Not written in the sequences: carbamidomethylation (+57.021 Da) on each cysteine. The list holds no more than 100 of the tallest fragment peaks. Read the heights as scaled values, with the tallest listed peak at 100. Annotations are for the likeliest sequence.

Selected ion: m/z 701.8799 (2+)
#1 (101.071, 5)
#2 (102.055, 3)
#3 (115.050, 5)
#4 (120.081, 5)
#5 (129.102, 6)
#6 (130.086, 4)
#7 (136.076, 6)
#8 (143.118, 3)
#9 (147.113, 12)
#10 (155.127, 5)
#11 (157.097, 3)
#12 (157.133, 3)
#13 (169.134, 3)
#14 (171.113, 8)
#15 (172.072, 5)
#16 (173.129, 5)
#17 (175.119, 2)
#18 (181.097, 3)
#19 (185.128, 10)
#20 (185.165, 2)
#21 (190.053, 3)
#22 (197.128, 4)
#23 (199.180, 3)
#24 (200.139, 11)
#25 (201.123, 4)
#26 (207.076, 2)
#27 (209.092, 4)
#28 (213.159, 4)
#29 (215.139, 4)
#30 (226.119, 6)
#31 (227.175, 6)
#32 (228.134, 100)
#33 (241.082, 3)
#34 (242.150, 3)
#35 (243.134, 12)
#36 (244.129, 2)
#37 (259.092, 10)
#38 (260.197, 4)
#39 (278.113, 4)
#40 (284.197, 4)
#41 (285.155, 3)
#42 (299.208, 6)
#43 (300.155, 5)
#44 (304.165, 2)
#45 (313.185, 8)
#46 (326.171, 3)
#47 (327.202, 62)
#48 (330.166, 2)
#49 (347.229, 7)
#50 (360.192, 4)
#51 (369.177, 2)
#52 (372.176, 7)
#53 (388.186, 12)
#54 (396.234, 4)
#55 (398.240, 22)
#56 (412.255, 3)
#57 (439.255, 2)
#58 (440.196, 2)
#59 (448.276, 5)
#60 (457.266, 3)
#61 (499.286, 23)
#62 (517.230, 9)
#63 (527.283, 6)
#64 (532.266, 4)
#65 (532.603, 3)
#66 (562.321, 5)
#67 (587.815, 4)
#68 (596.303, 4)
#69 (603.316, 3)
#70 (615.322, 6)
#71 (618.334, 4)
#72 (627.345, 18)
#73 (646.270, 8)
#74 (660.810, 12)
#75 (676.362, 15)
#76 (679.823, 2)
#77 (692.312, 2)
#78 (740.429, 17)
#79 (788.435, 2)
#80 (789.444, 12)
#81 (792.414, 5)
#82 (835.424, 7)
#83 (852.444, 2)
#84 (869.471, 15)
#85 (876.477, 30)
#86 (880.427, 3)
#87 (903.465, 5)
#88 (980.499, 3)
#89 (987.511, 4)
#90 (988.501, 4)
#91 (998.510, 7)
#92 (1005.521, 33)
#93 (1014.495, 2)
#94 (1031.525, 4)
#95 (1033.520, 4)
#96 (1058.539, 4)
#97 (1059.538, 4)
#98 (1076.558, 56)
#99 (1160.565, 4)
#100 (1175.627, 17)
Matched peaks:
228.134	b2
327.202	b3
1076.558	y10
1005.521	y9
876.477	y8
499.286	a5
398.240	b4
1175.627	y11
676.362	y6
147.113	y1
789.444	y7
200.139	a2
171.113	VA internal
347.229	y3
299.208	a3
129.102	y1-H2O
527.283	b5
173.129	SL-CO internal
115.050	b1
300.155	VAE internal
448.276	y4
562.321	y5
201.123	SL internal
130.086	y1-NH3
213.159	IV internal
987.511	y9-H2O
596.303	b6-H2O
1059.538	y10-NH3
284.197	IVA internal
260.197	y2
1058.539	y10-H2O
988.501	y9-NH3
143.118	VA-CO internal
102.055	E immonium
185.165	IV-CO internal
330.166	ESL internal
Possible sequences:
1) [+43.0058]-AIVAESLNNTSIK | 99%
Modified residues: carbamylation on the N-terminus
Molecular formula: C59H103N17O22
Calculated monoisotopic mass: 1401.7464 Da
Matched intensity: 60%

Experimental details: organism=Homo sapiens. Experimental condition: material: cells; strain: 143B.TK- and its rho0 derivative (mixed); method: SILAC labelling, Q Exactive; silac mix: rho0 cells versus parental 143B.TK- cells. The digestion used trypsin. For these spectra the fragmentation method was HCD.